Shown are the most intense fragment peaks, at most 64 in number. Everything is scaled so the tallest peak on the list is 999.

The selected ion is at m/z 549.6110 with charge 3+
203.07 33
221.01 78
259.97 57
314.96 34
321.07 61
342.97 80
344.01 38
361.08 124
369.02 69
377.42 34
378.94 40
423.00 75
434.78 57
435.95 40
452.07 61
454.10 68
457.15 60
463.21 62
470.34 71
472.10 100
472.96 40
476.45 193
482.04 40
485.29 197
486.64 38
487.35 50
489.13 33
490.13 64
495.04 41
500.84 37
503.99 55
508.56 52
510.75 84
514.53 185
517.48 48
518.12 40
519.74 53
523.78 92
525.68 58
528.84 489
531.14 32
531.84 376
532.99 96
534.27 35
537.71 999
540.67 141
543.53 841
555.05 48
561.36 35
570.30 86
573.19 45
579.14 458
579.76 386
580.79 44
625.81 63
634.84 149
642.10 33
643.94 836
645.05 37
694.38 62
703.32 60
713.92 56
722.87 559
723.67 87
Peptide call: SDGTETSTNLHQK(tmt) [near certain]
Mods: a TMT 6/10/11-plex tag on K13
Calculated monoisotopic mass: 1645.8110 Da
Precursor error: +0.1 ppm
Source protein: Prolyl endopeptidase (PREP, P48147)
Location: 197-209
Taxon: Homo sapiens
Neutral mass: 1645.811 Da
Marked peaks: y(6)^2 at 485.29, y(7)^2 at 528.84, y(8)^2 at 579.14, y(9)^2 at 643.94, y(11)^2 at 722.87, b(2) at 203.07, b(4) at 361.08, b(5) at 490.13, y(8)-18^2 at 570.30, y(9)-18^2 at 634.84, b(5)-18 at 472.10, y(6)-18^2 or y(11)-18^3 at 476.45, precursor-18^3 at 543.53, b(5)-18 13C at 472.96

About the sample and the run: The specimen is from Homo sapiens. Sample details: strain: SH-SY5Y; material: cell lysate; extract: streptavidin enrichment of probe-labelled proteins. Protein digestion was performed with trypsin. Spectra were recorded on Orbitrap Fusion Lumos using CID fragmentation. MS2 resolution: low (0.5 m/z tolerance).